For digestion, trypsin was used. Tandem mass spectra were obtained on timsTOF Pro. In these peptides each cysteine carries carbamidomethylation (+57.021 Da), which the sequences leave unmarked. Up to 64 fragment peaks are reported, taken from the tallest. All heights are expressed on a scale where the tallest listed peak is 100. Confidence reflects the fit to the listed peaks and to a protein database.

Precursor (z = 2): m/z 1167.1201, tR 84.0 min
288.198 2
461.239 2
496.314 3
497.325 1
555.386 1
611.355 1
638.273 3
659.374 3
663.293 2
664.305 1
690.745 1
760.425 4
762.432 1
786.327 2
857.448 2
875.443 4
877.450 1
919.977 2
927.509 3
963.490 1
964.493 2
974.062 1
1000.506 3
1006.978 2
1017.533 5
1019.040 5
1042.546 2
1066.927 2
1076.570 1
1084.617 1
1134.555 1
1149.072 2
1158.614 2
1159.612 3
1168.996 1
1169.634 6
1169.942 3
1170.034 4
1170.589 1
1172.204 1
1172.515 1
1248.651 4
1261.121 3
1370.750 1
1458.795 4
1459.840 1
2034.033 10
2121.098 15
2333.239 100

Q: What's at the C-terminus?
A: The residue is arginine (R).

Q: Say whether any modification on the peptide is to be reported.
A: Yes, deamidation on N8.

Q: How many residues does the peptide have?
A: Peptide length = 21 residues.

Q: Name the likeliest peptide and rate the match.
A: IVSPVYTN[Deamidated]PIATISSSWLDIR, 0.99

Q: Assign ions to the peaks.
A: 288.198 is y2 +IR; 963.490 is y8; 1076.570 is y9 +I; 1248.651 is y11 +AT; 1458.795 is y13 +PI; 2034.033 is y18; 1017.533 is y18(2+); 2121.098 is y19 +S; 496.314 is b5; 659.374 is b6 +Y; 760.425 is b7 +T; 875.443 is b8 +N[Deamidated]; 1370.750 is b13; 1159.612 is y10-18; 857.448 is b8-18; 1158.614 is prec-17(2+); 2333.239 is prec; 461.239 is int PVYT; 964.493 is y8 13C

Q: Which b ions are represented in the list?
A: b5, b6, b7, b8 and b13.